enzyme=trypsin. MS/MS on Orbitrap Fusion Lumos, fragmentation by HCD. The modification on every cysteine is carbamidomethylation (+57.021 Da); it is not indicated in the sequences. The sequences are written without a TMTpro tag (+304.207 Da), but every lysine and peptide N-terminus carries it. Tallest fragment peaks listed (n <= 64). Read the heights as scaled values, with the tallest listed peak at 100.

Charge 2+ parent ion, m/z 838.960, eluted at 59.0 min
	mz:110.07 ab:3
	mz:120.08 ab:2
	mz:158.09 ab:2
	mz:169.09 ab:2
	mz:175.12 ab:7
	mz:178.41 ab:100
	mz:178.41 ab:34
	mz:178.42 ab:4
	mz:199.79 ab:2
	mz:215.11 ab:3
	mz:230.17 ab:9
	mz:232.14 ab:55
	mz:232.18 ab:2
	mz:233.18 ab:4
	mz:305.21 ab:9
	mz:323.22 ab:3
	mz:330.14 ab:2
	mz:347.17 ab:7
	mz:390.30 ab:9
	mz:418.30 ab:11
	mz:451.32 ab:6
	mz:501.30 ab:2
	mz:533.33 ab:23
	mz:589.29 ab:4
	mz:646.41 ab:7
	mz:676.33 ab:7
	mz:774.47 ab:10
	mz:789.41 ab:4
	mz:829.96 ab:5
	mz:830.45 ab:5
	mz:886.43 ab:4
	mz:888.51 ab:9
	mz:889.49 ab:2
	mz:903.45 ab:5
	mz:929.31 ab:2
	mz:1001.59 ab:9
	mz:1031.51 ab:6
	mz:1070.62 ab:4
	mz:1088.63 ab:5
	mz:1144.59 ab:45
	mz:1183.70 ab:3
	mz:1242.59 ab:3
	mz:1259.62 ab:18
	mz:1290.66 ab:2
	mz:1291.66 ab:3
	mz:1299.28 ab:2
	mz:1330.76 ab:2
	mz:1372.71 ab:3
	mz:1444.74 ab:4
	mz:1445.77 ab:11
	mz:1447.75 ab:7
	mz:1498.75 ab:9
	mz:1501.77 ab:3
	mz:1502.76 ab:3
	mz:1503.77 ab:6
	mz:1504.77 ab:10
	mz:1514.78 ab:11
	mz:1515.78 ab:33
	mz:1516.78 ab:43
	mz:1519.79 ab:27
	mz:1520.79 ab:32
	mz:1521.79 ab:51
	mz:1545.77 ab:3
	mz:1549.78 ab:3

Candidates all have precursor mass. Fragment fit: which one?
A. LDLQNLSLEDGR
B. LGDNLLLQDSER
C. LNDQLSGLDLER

LDLQNLSLEDGR (A).

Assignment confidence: 0.99
Ion assignments: y1-NH3 158.09; y1 175.12; y2-NH3 215.11; y2 232.14; cleaved tag 305.21; y3-NH3 330.14; y3 347.17; a1 390.30; b1 418.30; b2 533.33; y5 589.29; b3 646.41; y6 676.33; b4 774.47; y7 789.41; prec-H2O^2 829.96; prec-NH3^2 830.45; y8-NH3 886.43; b5 888.51; y8 903.45; b6 1001.59; y9 1031.51; b7-H2O 1070.62; b7 1088.63; y10 1144.59; b8-H2O 1183.70; y11-NH3 1242.59; y11 1259.62; b9 1330.76; b10 1445.77